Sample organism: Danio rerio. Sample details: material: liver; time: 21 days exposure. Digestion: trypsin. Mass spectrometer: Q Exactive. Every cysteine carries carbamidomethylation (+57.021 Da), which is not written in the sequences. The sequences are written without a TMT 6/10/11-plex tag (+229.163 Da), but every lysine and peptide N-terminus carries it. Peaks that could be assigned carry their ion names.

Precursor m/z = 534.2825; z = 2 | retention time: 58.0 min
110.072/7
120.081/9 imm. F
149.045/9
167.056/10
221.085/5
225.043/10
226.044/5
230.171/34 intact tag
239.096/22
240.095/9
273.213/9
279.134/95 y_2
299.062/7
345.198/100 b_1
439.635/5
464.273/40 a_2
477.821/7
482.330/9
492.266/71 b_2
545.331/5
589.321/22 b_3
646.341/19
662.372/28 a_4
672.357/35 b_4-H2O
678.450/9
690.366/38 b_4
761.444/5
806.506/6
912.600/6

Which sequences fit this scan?
  DFPTVPY 95%

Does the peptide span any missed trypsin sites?
None present.

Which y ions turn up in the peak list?
y2.